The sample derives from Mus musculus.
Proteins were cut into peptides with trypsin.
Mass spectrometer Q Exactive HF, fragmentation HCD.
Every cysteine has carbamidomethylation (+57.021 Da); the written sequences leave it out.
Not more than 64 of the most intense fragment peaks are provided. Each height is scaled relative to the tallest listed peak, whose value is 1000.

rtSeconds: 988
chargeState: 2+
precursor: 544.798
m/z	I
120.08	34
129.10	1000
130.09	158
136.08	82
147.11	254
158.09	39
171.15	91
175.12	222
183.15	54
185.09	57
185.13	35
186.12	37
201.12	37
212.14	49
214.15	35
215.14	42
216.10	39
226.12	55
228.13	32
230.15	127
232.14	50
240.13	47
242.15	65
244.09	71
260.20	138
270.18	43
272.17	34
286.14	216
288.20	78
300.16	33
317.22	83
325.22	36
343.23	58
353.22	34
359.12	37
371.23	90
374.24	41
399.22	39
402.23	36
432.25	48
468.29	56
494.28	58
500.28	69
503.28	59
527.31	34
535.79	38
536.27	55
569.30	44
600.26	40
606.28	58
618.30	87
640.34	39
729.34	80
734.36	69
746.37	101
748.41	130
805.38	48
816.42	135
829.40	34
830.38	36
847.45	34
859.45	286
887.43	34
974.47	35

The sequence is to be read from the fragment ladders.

The precursor at m/z 544.798, charge 2+, has a neutral mass of 1087.581 Da.

y fragments, read from the C-terminus, starting with one water and one proton (19.018):
y1 147.11: +128.09 = K
y2 260.20: +113.09 = L/I
y3 374.24: +114.04 = N
y4 503.28: +129.04 = E
y5 618.30: +115.02 = D
y6 746.37: +128.07 = Q
y7 859.45: +113.08 = L/I
Delta mass, final y ion to intact peptide (MH+): 229.14 = a gap (could be K + T, in either order)

b series, N-terminal end first, starting from the mass of a proton (1.007):
b2 230.15: +229.14 = a gap (could be K + T, in either order)
b3 343.23: +113.08 = L/I
b 829.40: +486.17 = a stretch that the mass alone does not identify
Step from the final b ion to the whole peptide (MH+ - H2O): 241.18 = a gap (could be K + L/I, in either order)

What the steps support is <gap 229.14>LQDENLK; they leave the rest open. I and L are not distinguished.

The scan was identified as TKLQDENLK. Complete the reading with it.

229.14: TK, 229.143 by calculation
Whole peptide: calculated 1087.587 Da, measured 1087.581.

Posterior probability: 99%
Annotation: 129.10 y1-H2O+ | 130.09 y1-NH3+ | 147.11 y1+ | 212.14 b2-H2O+ | 230.15 b2+ | 260.20 y2+ | 325.22 b3-H2O+ | 343.23 b3+ | 359.12 internal DEN | 374.24 y3+ | 494.28 y8++ | 503.28 y4+ | 535.79 precursor-H2O++ | 618.30 y5+ | 729.34 y6-NH3+ | 746.37 y6+ | 829.40 b7+ | 859.45 y7+